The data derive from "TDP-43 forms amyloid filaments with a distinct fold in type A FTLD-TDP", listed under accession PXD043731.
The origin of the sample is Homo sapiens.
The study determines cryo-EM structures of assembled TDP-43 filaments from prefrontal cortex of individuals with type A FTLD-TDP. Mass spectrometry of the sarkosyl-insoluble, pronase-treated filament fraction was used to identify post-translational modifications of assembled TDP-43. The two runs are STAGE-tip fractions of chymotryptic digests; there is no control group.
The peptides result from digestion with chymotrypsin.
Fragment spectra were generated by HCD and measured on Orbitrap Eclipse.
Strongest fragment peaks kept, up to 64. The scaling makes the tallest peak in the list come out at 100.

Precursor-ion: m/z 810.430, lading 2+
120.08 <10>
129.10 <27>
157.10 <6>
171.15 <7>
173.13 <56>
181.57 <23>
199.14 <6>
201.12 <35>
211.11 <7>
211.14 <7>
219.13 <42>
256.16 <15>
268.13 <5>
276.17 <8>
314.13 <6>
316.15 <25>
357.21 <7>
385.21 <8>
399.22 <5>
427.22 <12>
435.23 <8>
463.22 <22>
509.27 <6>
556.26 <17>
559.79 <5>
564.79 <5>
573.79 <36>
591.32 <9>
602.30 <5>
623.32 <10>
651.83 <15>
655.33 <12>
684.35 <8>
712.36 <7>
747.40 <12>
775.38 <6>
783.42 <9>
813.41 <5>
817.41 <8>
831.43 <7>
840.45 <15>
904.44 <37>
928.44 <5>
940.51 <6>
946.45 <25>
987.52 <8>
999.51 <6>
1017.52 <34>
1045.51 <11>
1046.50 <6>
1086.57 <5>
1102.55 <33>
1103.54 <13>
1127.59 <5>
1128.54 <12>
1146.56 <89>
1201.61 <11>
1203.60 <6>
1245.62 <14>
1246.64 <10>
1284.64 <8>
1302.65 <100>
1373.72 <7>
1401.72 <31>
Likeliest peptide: SIDFKPSEIEVGVVT
Reliability: confident
Formula: C73H118N16O25 | Calculated mass: 1618.8454 Da | Intensity explained: 71% | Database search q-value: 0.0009 | Organism: Homo sapiens | Precursor neutral mass: 1618.845 Da
Explained peaks: 120.08 (imm F); 129.10 (int. VG-CO); 157.10 (int. VG); 171.15 (int. VV-CO); 173.13 (a2); 199.14 (int. VV); 201.12 (b2); 219.13 (y2); 256.16 (int. VGV); 276.17 (int. FK); 314.13 (int. PSE); 316.15 (b3); 357.21 (y4-H2O); 385.21 (int. EVGV); 399.22 (int. IEVG); 427.22 (int. PSEI); 463.22 (b4); 509.27 (b9^2+); 556.26 (int. PSEIE); 564.79 (b10-H2O^2+); 573.79 (b10^2+); 591.32 (b5); 623.32 (b11^2+); 651.83 (b12^2+); 655.33 (int. PSEIEV); 904.44 (b8); 999.51 (b9-H2O); 1017.52 (b9); 1146.56 (b10); 1245.62 (b11); 1284.64 (b12-H2O); 1302.65 (b12); 1373.72 (a13); 1401.72 (b13)